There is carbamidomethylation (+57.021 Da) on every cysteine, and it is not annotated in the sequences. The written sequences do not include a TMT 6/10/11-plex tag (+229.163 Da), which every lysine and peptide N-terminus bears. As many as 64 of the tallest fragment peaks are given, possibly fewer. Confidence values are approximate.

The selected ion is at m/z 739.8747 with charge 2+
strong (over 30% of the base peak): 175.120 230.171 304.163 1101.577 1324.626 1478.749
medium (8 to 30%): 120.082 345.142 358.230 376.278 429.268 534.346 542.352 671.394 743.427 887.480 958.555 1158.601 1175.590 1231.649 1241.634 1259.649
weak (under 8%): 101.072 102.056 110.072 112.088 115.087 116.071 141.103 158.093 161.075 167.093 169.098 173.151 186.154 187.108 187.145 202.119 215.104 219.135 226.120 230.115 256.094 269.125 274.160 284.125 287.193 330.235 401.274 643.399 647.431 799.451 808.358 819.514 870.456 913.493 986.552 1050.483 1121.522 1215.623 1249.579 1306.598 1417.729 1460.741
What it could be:
1) GAAIEQNFDER (confidence 0.99)
Elemental formula: C60[13C]4H100N17[15N]O22
Calculated mass: 1477.7364 Da
Matched intensity: 52%
Cleavages seen: 9 of 10
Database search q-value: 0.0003
Order not fixed by the main ion series: F8-D9
Annotated peaks: immonium Q = 101.072; immonium E = 102.056; immonium R-NH3 = 112.088; immonium F = 120.082; y1-NH3 = 158.093; y1 = 175.120; tag ion = 230.171; b1 = 287.193; y2 = 304.163; a2 = 330.235; b2 = 358.230; a3 = 401.274; b3 = 429.268; b4 = 542.352; a5 = 643.399; b5 = 671.394; b6 = 799.451; y6 = 808.358; b7 = 913.493; y8 = 1050.483; y9 = 1121.522; b9 = 1175.590; prec = 1478.749

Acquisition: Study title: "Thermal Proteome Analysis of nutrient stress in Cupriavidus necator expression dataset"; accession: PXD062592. organism=Cupriavidus necator H16. Digestion was done with trypsin. Spectrometer: Q Exactive. Fragment peaks have been charge-reduced to 1+ wherever their charge could be determined.